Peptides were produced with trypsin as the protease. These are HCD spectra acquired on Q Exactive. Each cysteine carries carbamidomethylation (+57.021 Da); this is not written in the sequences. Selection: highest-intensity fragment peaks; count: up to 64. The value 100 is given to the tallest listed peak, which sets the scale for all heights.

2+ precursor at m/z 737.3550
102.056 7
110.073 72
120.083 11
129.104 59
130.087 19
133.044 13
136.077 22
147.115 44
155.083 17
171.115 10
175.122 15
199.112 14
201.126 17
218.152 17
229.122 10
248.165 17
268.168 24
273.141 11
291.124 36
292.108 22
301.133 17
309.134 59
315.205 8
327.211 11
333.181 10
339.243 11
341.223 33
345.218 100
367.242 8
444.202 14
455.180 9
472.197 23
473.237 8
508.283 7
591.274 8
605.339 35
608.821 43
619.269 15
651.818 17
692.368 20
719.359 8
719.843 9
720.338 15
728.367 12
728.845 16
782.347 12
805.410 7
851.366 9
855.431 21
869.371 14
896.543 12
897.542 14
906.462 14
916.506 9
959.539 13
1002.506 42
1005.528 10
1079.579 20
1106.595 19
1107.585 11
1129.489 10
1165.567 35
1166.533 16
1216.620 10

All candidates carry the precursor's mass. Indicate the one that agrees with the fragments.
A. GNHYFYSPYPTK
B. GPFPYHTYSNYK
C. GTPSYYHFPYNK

(A)
Matched b and y ion counts: 15 for A, 2 for B and 2 for C.

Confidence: 0.99
Peak assignments:
345.218	y3
110.073	immonium H
129.104	y1-H2O
309.134	b3
147.115	y1
1002.506	y8
291.124	b3-H2O
1165.567	y9
605.339	y5
472.197	b4
292.108	b3-NH3
136.077	immonium Y
855.431	y7
692.368	y6
130.087	y1-NH3
248.165	y2
651.818	y10^2+
301.133	HY internal
728.845	prec-NH3^2+
619.269	b5
199.112	PT internal
869.371	b7
444.202	a4
782.347	b6
327.211	y3-H2O
120.083	immonium F
1129.489	b9
171.115	PT-CO internal
851.366	b7-H2O
455.180	b4-NH3
591.274	a5
508.283	y4